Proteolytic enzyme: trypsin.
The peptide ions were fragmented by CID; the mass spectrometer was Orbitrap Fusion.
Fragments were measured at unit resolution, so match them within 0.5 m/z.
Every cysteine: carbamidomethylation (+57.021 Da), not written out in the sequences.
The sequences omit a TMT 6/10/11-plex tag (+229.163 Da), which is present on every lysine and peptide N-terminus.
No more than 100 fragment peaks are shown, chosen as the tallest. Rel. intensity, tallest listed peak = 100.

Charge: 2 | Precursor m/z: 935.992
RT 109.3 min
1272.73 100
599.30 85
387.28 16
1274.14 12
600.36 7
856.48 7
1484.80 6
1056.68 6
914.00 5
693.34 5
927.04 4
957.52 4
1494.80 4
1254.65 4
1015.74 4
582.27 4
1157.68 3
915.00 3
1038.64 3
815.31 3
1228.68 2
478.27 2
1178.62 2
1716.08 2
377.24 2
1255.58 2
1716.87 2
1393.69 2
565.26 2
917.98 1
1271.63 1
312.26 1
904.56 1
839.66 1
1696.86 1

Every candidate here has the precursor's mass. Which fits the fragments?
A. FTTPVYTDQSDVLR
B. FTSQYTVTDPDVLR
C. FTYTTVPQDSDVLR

Answer: B
Matched b and y ions by option: 7 for A, 19 for B and 8 for C.

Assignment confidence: 99%
Peak assignments: 377.24: b1, 387.28: y3, 478.27: b2, 565.26: b3, 582.27: y5-NH3, 599.30: y5, 600.36: y5 isotope, 693.34: b4, 815.31: y7, 856.48: b5, 927.04: prec-H2O++, 957.52: b6, 1015.74: y9, 1038.64: b7-H2O, 1056.68: b7, 1157.68: b8, 1178.62: y10, 1254.65: b9-H2O, 1272.73: b9, 1393.69: y12, 1484.80: b11, 1494.80: y13, 1696.86: b13